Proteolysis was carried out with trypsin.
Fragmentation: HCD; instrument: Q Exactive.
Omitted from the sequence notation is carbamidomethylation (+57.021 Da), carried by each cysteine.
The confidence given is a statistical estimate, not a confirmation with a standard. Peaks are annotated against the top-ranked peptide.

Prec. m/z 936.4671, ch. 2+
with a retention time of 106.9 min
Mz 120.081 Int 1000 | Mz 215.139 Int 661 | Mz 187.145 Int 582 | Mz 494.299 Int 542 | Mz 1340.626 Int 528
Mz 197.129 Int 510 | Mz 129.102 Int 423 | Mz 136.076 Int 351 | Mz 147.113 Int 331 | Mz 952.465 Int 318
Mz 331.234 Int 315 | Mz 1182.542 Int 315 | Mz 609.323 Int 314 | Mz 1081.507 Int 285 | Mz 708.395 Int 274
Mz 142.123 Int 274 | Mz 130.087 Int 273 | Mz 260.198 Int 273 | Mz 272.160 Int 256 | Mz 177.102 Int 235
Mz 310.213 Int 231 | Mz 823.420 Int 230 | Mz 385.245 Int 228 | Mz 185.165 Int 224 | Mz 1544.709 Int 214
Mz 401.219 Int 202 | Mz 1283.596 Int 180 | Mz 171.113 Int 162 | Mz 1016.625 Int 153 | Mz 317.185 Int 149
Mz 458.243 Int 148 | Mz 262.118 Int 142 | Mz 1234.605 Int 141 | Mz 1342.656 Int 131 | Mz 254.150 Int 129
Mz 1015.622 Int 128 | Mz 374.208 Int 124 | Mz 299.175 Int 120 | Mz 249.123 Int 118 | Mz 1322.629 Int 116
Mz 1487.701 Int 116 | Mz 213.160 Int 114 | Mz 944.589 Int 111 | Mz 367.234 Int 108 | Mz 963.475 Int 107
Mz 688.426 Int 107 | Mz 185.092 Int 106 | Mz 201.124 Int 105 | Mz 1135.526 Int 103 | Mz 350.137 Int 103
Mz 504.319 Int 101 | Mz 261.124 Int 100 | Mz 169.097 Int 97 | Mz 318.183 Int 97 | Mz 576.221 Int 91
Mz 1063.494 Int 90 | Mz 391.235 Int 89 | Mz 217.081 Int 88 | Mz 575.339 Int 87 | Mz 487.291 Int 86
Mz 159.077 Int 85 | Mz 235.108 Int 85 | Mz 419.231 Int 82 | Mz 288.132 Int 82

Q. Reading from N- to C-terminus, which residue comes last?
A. K = lysine.

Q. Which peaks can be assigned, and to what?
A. 120.08 immonium F; 215.14 b2; 187.15 a2; 494.30 y4; 1340.63 y12; 197.13 b2-H2O; 129.10 y1-H2O; 136.08 immonium Y; 147.11 y1; 952.47 y8; 331.23 y3; 609.32 y5; 1081.51 y9; 708.40 y6; 130.09 y1-NH3; 260.20 y2; 272.16 TLG internal; 310.21 b3-H2O; 823.42 y7; 385.25 b4; 1544.71 y14; 1283.60 y11; 171.11 LG internal; 262.12 GFG internal; 254.15 TLG-H2O internal; 1487.70 y13; 367.23 b4-H2O; 350.14 DYA internal; 318.18 LGF internal; 1063.49 y9-H2O; 159.08 GT internal; 235.11 YA internal; 419.23 TLGF internal

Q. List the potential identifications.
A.
#1 LTLGFGTTEEDVDYALK	99%

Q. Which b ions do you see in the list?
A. b2 and b4.

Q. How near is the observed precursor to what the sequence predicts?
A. The theoretical m/z is 936.4673, which gives an error of -0.2 ppm.